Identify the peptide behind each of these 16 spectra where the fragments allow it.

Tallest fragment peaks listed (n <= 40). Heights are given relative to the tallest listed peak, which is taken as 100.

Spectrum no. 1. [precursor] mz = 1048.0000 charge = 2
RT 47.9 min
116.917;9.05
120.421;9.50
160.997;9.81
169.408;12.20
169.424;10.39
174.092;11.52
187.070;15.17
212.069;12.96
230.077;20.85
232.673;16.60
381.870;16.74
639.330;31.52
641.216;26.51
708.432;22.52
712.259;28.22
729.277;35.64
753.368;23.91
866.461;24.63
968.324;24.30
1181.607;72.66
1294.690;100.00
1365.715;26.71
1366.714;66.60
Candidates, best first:
1) ADNDAGNAAIDSLLNYETVK isolated at M+1, probability 0.90
Mods: none
Molecular formula: C88H140N24O35
Calculated mass: 2092.9913 Da
Species: Homo sapiens
Measured neutral mass: 2093.985 Da (M+1 peak)
Annotated peaks:
* 639.330 = y5
* 753.368 = y6
* 866.461 = y7
* 1181.607 = y10
* 1294.690 = y11
* 1365.715 = y12
* 187.070 = b2
* 729.277 = b8
* 641.216 = b7-NH3
* 712.259 = b8-NH3
* 230.077 = internal DN
* 1366.714 = y12 iso1

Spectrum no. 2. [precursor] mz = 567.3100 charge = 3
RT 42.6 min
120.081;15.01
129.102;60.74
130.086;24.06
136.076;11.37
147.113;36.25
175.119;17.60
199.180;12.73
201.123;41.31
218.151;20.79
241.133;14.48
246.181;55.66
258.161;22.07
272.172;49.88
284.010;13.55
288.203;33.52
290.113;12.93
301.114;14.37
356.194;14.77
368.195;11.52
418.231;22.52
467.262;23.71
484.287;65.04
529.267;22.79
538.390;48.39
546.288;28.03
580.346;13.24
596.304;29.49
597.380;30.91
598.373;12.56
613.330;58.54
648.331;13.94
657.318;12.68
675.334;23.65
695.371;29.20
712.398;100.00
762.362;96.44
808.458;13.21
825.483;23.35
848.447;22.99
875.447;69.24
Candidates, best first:
1) DIKAANVLLSEQGDVK, probability 0.99
Mods: none
Molecular formula: C73H126N20O26
Calculated mass: 1698.9152 Da
Measured neutral mass: 1698.908 Da
Annotated peaks:
* 147.113 = y1
* 246.181 = y2
* 418.231 = y4
* 546.288 = y5
* 675.334 = y6
* 762.362 = y7
* 875.447 = y8
* 613.330 = b6
* 712.398 = b7
* 825.483 = b8
* 129.102 = y1-H2O
* 130.086 = y1-NH3
* 529.267 = y5-NH3
* 657.318 = y6-H2O
* 596.304 = b6-NH3
* 695.371 = b7-NH3
* 808.458 = b8-NH3
* 201.123 = a2
* 301.114 = internal QGD
* 356.194 = internal AANV

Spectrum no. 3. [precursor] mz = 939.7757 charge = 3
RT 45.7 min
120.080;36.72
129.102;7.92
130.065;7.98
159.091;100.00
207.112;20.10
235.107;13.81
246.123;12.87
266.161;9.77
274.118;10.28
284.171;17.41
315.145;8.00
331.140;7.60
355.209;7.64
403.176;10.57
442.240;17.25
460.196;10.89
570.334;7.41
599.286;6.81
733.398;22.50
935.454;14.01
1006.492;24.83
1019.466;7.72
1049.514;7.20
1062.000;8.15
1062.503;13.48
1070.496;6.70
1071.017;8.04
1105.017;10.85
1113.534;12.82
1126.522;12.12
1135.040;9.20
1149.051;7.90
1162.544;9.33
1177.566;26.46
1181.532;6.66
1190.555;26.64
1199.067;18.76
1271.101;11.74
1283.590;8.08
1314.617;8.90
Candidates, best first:
1) FSWGAEGQRPGFGYGGR(+0.98)ASDYKSAHK, probability 0.70
2) FSWGAEGQ(+0.98)RPGFGYGGRASDYKSAHK, probability 0.15
Same sequence; the site is what is uncertain.
Species: Homo sapiens
Measured neutral mass: 2816.305 Da
Annotated peaks, taking the likeliest candidate:
* 284.171 = y2
* 355.209 = y3
* 442.240 = y4
* 570.334 = y5
* 733.398 = y6
* 935.454 = y8
* 1006.492 = y9
* 1135.040 = y21(2+)
* 1199.067 = y23(2+)
* 235.107 = b2
* 1019.466 = b9
* 129.102 = y1-H2O
* 266.161 = y2-H2O
* 1062.000 = y20-NH3(2+)
* 1126.522 = y21-NH3(2+)
* 1190.555 = y23-NH3(2+)
* 1283.590 = y24-NH3(2+)
* 403.176 = b3-H2O
* 460.196 = b4-H2O
* 207.112 = a2
* 246.123 = internal SW-CO
* 274.118 = internal SW
* 315.145 = internal WGA
* 331.140 = internal SWG
* 120.080 = F immonium
* 159.091 = W immonium
* 1062.503 = y20-NH3(2+) iso1

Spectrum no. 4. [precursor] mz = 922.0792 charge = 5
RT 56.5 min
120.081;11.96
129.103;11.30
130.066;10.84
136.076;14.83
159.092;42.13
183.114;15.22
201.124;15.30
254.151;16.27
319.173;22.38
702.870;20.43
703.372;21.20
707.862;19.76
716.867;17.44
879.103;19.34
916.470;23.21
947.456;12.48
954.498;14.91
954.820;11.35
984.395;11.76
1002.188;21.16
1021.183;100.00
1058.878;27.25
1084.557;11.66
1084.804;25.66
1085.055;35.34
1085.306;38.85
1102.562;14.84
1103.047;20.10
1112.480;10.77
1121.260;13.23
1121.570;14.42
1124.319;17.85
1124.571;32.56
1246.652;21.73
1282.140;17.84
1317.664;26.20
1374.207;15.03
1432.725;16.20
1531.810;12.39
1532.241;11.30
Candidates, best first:
1) ISAPQERLYSTWIGGSILASLDTFKKMWVSKKEYEEDGSR, probability 0.90
Mods: none
Molecular formula: C207H321N53O64S
Calculated mass: 4605.3214 Da
Species: Homo sapiens
Measured neutral mass: 4605.360 Da
Annotated peaks:
* 319.173 = y3
* 984.395 = y8
* 1112.480 = y9
* 1124.571 = y18(2+)
* 1282.140 = y21(2+)
* 1317.664 = y22(2+)
* 1374.207 = y23(2+)
* 916.470 = y23(3+)
* 1002.188 = y26(3+)
* 1021.183 = y27(3+)
* 1058.878 = y28(3+)
* 201.124 = b2
* 1246.652 = b11
* 1432.725 = b12
* 716.867 = b12(2+)
* 183.114 = b2-H2O
* 254.151 = b3-H2O
* 707.862 = b12-H2O(2+)
* 120.081 = F immonium
* 136.076 = Y immonium
* 159.092 = W immonium

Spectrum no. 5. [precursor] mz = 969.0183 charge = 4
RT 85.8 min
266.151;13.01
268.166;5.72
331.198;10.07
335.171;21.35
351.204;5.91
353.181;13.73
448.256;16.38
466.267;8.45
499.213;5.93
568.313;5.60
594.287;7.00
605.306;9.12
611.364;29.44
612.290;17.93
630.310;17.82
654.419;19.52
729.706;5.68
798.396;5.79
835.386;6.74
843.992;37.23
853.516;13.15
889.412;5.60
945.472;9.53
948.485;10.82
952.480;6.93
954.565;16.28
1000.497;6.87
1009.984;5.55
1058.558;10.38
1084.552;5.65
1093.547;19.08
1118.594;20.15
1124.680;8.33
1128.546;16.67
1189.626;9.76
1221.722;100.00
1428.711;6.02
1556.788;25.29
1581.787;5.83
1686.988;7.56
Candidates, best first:
1) SPASSSLPAFLPTTHSPPGPQQPPASLPGLTAQPLLSPK isolated at M+1, probability 0.90
Mods: none
Molecular formula: C176H279N45O53
Calculated mass: 3871.0520 Da
Species: Homo sapiens
Measured neutral mass: 3872.044 Da (M+1 peak)
Annotated peaks:
* 331.198 = y3
* 654.419 = y6
* 853.516 = y8
* 954.565 = y9
* 1124.680 = y11
* 1221.722 = y12
* 611.364 = y12(2+)
* 1686.988 = y17
* 843.992 = y17(2+)
* 630.310 = b7
* 798.396 = b9
* 945.472 = b10
* 1058.558 = b11
* 1581.787 = b16
* 1093.547 = b22(2+)
* 499.213 = b6-H2O
* 1084.552 = b22-H2O(2+)
* 266.151 = internal PPA
* 268.166 = internal LPG
* 353.181 = internal PPAS
* 466.267 = internal PPASL
* 568.313 = internal PGLTAQ
* 605.306 = internal PPGPQQ

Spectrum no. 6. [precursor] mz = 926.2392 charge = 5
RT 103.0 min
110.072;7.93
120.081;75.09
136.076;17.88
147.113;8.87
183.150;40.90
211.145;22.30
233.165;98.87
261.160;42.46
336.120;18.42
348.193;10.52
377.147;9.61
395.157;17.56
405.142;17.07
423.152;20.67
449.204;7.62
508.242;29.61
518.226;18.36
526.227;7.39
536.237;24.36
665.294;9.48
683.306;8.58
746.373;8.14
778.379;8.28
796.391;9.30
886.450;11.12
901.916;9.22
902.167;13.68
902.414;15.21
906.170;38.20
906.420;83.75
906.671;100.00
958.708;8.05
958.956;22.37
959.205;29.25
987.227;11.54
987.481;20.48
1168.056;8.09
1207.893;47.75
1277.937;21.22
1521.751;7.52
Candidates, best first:
1) FLSN(+0.98)GYIPIPGQQDKDNFQETMEAMHIMGFSHEEILSMLK, probability 0.90
Mods: deamidation on N4
Molecular formula: C205H312N50O64S4
Calculated mass: 4626.1579 Da
Species: Homo sapiens
Measured neutral mass: 4626.160 Da
Annotated peaks:
* 147.113 = y1
* 1521.751 = y13
* 886.450 = y15(2+)
* 987.481 = y17(2+)
* 1168.056 = y20(2+)
* 1207.893 = y31(3+)
* 1277.937 = y33(3+)
* 261.160 = b2
* 348.193 = b3
* 683.306 = b6
* 796.391 = b7
* 665.294 = b6-H2O
* 778.379 = b7-H2O
* 233.165 = a2
* 183.150 = internal IP-CO
* 211.145 = internal IP
* 336.120 = internal N(+0.98)GY
* 377.147 = internal DNF
* 423.152 = internal SN(+0.98)GY
* 449.204 = internal N(+0.98)GYI
* 526.227 = internal PGQQD
* 110.072 = H immonium
* 120.081 = F immonium
* 136.076 = Y immonium

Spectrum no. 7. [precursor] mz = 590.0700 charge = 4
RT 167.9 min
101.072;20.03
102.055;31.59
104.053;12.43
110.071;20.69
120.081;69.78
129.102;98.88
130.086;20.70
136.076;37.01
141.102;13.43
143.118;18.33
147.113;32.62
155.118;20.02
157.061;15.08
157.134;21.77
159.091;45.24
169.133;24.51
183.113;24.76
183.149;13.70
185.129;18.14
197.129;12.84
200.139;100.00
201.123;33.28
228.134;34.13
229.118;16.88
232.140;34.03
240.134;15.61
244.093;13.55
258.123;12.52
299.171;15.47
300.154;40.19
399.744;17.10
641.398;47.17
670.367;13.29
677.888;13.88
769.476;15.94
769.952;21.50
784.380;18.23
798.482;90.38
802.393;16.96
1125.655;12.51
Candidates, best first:
1) KQDTVETPVGFAWVPLLKDGR isolated at M+1, probability 0.60
2) another sequence or form, probability 0.40
Measured neutral mass: 2356.251 Da (M+1 peak)
Annotated peaks:
* 232.140 = y2
* 159.091 = y4(3+)
* 798.482 = y7
* 399.744 = y7(2+)
* 802.393 = b7
* 240.134 = b2-NH3
* 120.081 = b2-H2O(2+)
* 784.380 = b7-H2O
* 101.072 = Q immonium
* 102.055 = E immonium

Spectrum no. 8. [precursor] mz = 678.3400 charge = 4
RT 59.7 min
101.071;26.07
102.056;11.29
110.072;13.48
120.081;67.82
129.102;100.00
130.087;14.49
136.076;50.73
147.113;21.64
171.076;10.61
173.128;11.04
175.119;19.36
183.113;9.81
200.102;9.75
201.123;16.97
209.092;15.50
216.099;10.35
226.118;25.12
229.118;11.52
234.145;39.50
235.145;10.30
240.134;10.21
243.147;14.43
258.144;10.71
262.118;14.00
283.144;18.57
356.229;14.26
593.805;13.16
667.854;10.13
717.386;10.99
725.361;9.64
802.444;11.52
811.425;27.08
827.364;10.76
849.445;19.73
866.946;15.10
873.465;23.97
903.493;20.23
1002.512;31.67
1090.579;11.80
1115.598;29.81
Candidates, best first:
1) FNQAQSGN(+0.98)IQSTVMLDKQKELDSK, probability 0.30
2) FNQAQ(+0.98)SGNIQSTVMLDKQKELDSK, probability 0.20
3) FNQAQSGNIQ(+0.98)STVMLDKQKELDSK, probability 0.15
4) FNQ(+0.98)AQSGNIQSTVMLDKQKELDSK, probability 0.15
5) another sequence or form, probability 0.20
Same sequence; the site is what is uncertain.
Species: Homo sapiens
Measured neutral mass: 2709.331 Da
Annotated peaks, taking the likeliest candidate:
* 147.113 = y1
* 234.145 = y2
* 1090.579 = y9
* 667.854 = y11(2+)
* 717.386 = y12(2+)
* 811.425 = y14(2+)
* 262.118 = b2
* 129.102 = y1-H2O
* 130.087 = y1-NH3
* 866.946 = y15-NH3(2+)
* 101.071 = Q immonium
* 102.056 = E immonium
* 120.081 = F immonium

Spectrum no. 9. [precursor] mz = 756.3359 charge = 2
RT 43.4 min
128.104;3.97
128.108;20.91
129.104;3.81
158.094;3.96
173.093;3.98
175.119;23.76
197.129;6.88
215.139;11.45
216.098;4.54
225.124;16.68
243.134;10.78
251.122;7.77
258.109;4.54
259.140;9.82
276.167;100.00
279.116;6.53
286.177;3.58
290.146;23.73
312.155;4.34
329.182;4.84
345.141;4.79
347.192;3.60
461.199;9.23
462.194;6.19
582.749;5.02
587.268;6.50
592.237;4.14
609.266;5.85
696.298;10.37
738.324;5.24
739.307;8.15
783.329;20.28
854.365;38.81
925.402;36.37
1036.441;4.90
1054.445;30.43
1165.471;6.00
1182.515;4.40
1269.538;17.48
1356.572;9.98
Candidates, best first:
1) (+42.01)-LSSQEAASSFGDDR, probability 0.99
Mods: acetylation on the N-terminus
Molecular formula: C61H94N18O27
Calculated mass: 1510.6536 Da
Species: Homo sapiens
Measured neutral mass: 1510.657 Da
Annotated peaks:
* 175.119 = y1
* 290.146 = y2
* 462.194 = y4
* 609.266 = y5
* 696.298 = y6
* 783.329 = y7
* 854.365 = y8
* 925.402 = y9
* 1054.445 = y10
* 1182.515 = y11
* 1269.538 = y12
* 1356.572 = y13
* 243.134 = b2
* 587.268 = b5
* 158.094 = y1-NH3
* 592.237 = y5-NH3
* 1036.441 = y10-H2O
* 1165.471 = y11-NH3
* 582.749 = y11-H2O(2+)
* 225.124 = b2-H2O
* 312.155 = b3-H2O
* 128.108 = a1
* 215.139 = a2
* 216.098 = internal SQ
* 258.109 = internal QE
* 345.141 = internal SQE

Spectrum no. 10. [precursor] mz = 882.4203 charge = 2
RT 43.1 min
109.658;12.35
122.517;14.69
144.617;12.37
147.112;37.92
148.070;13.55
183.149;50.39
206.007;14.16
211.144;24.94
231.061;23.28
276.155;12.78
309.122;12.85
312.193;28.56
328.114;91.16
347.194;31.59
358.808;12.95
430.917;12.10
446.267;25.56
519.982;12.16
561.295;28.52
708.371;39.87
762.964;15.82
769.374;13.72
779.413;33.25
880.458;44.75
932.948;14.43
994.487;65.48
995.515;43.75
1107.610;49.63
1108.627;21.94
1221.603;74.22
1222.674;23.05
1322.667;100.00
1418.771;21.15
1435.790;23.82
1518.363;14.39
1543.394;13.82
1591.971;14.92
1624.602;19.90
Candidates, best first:
1) DDPLTNLNTAFDVAEK isolated at M+1, probability 0.90
Mods: none
Molecular formula: C76H119N19O29
Calculated mass: 1761.8421 Da
Species: Homo sapiens
Measured neutral mass: 1762.826 Da (M+1 peak)
Annotated peaks:
* 147.112 = y1
* 276.155 = y2
* 347.194 = y3
* 446.267 = y4
* 561.295 = y5
* 880.458 = y8
* 994.487 = y9
* 1221.603 = y11
* 1322.667 = y12
* 231.061 = b2
* 328.114 = b3
* 769.374 = b7
* 183.149 = internal PL-CO
* 211.144 = internal PL
* 312.193 = internal PLT

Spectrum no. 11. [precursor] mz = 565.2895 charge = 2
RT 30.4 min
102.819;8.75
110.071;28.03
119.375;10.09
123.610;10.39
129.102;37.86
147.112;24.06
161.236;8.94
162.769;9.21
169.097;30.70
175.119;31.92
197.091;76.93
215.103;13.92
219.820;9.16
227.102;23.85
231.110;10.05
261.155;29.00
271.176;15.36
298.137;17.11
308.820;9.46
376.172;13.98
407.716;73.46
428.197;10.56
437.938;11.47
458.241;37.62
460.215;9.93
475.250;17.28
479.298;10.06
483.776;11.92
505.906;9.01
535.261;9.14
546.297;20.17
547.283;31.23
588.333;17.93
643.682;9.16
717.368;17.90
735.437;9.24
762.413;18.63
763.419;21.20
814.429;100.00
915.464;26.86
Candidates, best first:
1) (+42.01)-TATPEIVDNK, probability 0.99
Mods: acetylation on the N-terminus
Molecular formula: C48H80N12O19
Calculated mass: 1128.5663 Da
Species: Homo sapiens
Measured neutral mass: 1128.564 Da
Annotated peaks:
* 147.112 = y1
* 261.155 = y2
* 475.250 = y4
* 588.333 = y5
* 717.368 = y6
* 814.429 = y7
* 407.716 = y7(2+)
* 915.464 = y8
* 458.241 = y8(2+)
* 215.103 = b2
* 129.102 = y1-H2O
* 197.091 = b2-H2O
* 298.137 = b3-H2O
* 227.102 = internal PE

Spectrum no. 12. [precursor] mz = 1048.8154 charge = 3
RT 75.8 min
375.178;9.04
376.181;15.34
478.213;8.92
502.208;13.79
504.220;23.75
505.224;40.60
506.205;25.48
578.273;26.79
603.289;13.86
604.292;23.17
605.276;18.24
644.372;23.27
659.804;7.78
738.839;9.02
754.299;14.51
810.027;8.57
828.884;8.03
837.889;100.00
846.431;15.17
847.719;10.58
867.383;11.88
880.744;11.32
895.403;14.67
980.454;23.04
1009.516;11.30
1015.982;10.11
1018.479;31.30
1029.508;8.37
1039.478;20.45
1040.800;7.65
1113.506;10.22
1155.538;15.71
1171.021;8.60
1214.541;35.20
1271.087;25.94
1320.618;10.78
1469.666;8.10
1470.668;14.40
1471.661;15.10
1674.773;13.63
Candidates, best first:
1) (+42.01)-FWEVISDEHGIDPTGTYHGDSDLQLDR, probability 0.99
Mods: acetylation on the N-terminus
Molecular formula: C138H198N36O49
Calculated mass: 3143.4108 Da
Species: Homo sapiens
Measured neutral mass: 3143.424 Da
Annotated peaks:
* 644.372 = y5
* 846.431 = y7
* 1018.479 = y9
* 1155.538 = y10
* 578.273 = y10(2+)
* 659.804 = y11(2+)
* 738.839 = y13(2+)
* 1674.773 = y15
* 837.889 = y15(2+)
* 895.403 = y16(2+)
* 980.454 = y18(2+)
* 1113.506 = y20(2+)
* 1171.021 = y21(2+)
* 1214.541 = y22(2+)
* 1271.087 = y23(2+)
* 1320.618 = y24(2+)
* 880.744 = y24(3+)
* 828.884 = y15-H2O(2+)
* 1469.666 = y26-NH3(2+)

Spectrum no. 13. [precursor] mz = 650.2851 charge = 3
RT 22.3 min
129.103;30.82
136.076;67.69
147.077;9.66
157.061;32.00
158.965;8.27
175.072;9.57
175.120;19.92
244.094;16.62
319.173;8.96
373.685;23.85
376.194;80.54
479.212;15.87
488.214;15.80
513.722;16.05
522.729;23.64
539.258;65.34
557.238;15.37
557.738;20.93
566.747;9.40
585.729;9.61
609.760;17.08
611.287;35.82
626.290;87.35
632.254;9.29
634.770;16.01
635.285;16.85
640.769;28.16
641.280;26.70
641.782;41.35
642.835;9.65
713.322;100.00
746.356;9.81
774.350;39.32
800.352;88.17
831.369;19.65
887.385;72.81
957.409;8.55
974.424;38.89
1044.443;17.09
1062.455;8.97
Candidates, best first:
1) PRN(+0.98)QGGYGGSSSSSSYGSGR, probability 0.65
2) PRNQ(+0.98)GGYGGSSSSSSYGSGR, probability 0.35
Same sequence; the site is what is uncertain.
Measured neutral mass: 1947.833 Da
Annotated peaks, taking the likeliest candidate:
* 175.120 = y1
* 319.173 = y3
* 376.194 = y4
* 539.258 = y5
* 626.290 = y6
* 713.322 = y7
* 800.352 = y8
* 887.385 = y9
* 974.424 = y10
* 611.287 = b6
* 774.350 = b7
* 831.369 = b8
* 488.214 = b10(2+)
* 1062.455 = b11
* 957.409 = b10-H2O
* 479.212 = b10-H2O(2+)
* 1044.443 = b11-H2O
* 522.729 = b11-H2O(2+)
* 566.747 = b12-NH3(2+)
* 609.760 = b13-H2O(2+)
* 746.356 = a7
* 147.077 = internal SS-CO
* 157.061 = internal SS-H2O
* 175.072 = internal SS
* 244.094 = internal N(+0.98)Q
* 136.076 = Y immonium

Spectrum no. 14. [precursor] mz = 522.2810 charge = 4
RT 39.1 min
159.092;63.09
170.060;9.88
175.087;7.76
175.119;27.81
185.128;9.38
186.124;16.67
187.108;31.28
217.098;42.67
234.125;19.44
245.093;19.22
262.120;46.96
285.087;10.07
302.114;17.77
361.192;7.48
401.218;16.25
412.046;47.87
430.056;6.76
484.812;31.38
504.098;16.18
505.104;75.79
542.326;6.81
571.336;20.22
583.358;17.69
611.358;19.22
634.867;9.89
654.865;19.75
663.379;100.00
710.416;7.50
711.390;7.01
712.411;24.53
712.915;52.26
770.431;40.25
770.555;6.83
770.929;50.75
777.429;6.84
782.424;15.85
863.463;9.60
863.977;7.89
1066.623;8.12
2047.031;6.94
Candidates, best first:
1) FNVWDVGGQDKIRPLWR, probability 0.99
Mods: none
Molecular formula: C97H144N28O24
Calculated mass: 2085.0908 Da
Species: Homo sapiens
Measured neutral mass: 2085.095 Da
Annotated peaks:
* 175.119 = y1
* 571.336 = y4
* 484.812 = y7(2+)
* 542.326 = y8(2+)
* 634.867 = y10(2+)
* 663.379 = y11(2+)
* 712.915 = y12(2+)
* 770.431 = y13(2+)
* 262.120 = b2
* 361.192 = b3
* 863.463 = b15(2+)
* 710.416 = y5-NH3
* 1066.623 = y8-NH3
* 654.865 = y11-NH3(2+)
* 245.093 = b2-NH3
* 234.125 = a2
* 302.114 = internal WD
* 159.092 = W immonium
* 770.929 = y13(2+) iso1

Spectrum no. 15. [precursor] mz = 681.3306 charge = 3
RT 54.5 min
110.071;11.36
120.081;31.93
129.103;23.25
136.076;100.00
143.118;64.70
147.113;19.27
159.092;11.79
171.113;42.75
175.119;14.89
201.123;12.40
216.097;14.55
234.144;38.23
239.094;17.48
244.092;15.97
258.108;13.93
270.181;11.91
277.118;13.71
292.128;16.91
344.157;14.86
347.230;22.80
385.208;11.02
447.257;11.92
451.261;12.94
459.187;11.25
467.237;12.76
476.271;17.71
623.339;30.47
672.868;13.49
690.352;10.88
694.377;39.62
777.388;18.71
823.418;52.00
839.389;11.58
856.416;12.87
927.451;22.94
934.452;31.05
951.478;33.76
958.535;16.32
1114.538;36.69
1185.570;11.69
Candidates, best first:
1) GIVDQSQQAYQEAFEISK isolated at M+1, probability 0.90
Mods: none
Molecular formula: C89H137N23O32
Calculated mass: 2039.9800 Da
Species: Homo sapiens
Measured neutral mass: 2040.970 Da (M+1 peak)
Annotated peaks:
* 147.113 = y1
* 234.144 = y2
* 347.230 = y3
* 476.271 = y4
* 623.339 = y5
* 694.377 = y6
* 823.418 = y7
* 951.478 = y8
* 1114.538 = y9
* 1185.570 = y10
* 171.113 = b2
* 270.181 = b3
* 385.208 = b4
* 856.416 = b8
* 927.451 = b9
* 129.103 = y1-H2O
* 934.452 = y8-NH3
* 467.237 = y8-H2O(2+)
* 839.389 = b8-NH3
* 143.118 = a2
* 201.123 = internal IS
* 216.097 = internal QS
* 244.092 = internal DQ
* 258.108 = internal QE
* 277.118 = internal FE
* 292.128 = internal YQ
* 344.157 = internal QSQ
* 120.081 = F immonium
* 136.076 = Y immonium

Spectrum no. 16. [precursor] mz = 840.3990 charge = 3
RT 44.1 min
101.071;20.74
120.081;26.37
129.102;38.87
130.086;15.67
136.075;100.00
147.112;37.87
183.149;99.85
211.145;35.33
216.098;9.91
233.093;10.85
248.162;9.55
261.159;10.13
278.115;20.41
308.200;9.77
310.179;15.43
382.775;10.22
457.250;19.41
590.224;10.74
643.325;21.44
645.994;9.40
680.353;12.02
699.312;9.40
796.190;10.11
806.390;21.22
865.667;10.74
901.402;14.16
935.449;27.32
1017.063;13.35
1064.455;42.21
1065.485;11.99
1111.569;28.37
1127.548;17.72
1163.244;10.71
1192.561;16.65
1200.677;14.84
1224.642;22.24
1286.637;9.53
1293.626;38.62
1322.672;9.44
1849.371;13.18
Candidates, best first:
1) PIWTRNTEDITQEEYGEFYK, probability 0.90
Mods: none
Molecular formula: C114H163N27O38
Calculated mass: 2518.1652 Da
Species: Homo sapiens
Measured neutral mass: 2518.175 Da
Annotated peaks:
* 147.112 = y1
* 310.179 = y2
* 457.250 = y3
* 1064.455 = y8
* 211.145 = b2
* 129.102 = y1-H2O
* 130.086 = y1-NH3
* 183.149 = a2
* 216.098 = internal NT
* 101.071 = Q immonium
* 120.081 = F immonium
* 136.075 = Y immonium

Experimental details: Sampled organism(s): Homo sapiens. Peptides were produced with trypsin as the protease. Fragmentation method: HCD.